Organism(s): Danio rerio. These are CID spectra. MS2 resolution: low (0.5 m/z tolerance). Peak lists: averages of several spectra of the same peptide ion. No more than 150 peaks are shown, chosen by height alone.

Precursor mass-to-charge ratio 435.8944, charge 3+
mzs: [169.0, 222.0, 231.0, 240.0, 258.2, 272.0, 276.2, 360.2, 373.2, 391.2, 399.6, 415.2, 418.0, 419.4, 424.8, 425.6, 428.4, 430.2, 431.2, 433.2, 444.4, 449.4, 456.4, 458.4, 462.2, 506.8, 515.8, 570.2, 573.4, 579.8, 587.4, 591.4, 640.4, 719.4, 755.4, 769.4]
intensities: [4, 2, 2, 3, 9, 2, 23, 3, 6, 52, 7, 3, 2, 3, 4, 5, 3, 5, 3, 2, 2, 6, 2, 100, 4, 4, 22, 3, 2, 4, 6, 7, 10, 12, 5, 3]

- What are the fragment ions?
  y4 462.2; y5 591.4; y6 719.4; y6^2 360.2; y8^2 458.4; y10^2 579.8; b3 391.2; b5 587.4; b3-H2O 373.2; b2-H2O or y2-H2O 258.2; y2 or b2 276.2; y9^2 or b9^2 515.8

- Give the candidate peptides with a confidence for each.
  FKDPVKEGEEK
Conf.: 99%

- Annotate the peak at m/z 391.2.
  You are looking at b3 at m/z 391.2, which corresponds to the first 3 residues (FKD), charge 1+.